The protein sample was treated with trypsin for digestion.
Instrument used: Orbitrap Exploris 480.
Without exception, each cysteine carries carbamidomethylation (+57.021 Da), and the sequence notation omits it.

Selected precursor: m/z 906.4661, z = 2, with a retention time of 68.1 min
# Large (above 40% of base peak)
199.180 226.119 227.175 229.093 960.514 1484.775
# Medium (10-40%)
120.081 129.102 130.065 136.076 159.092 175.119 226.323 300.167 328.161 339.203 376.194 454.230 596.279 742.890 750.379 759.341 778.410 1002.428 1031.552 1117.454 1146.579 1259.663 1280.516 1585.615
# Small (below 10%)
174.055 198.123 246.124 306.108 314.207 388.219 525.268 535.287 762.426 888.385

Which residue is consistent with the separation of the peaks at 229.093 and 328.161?
It works out to 99.068, which fits valine (V) (residue mass 99.068).

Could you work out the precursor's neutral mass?
1810.918 Da, calculated as (m/z − 1.00728) × 2.

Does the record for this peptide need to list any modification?
No modification to report.

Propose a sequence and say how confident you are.
GGNVPQLDAPISQFSGPK (confident, 99%)

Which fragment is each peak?
m/z 120.081: Imm-F
m/z 129.102: y1-H2O
m/z 229.093: b3
m/z 300.167: a4
m/z 328.161: b4
m/z 339.203: int PQL
m/z 388.219: y4
m/z 454.230: int PQLD
m/z 525.268: int PQLDA
m/z 535.287: y5
m/z 742.890: y14++
m/z 750.379: y7
m/z 960.514: y9
m/z 1031.552: y10
m/z 1146.579: y11
m/z 1259.663: y12
m/z 1484.775: y14

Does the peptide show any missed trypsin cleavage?
Zero missed sites.

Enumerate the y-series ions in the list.
y4, y5, y7, y9, y10, y11, y12 and y14.

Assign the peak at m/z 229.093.
m/z 229.093 is b3: the first 3 residues (GGN), charge 1+.

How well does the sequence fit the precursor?
m/z (calc) = 906.4680; error = -2.0 ppm.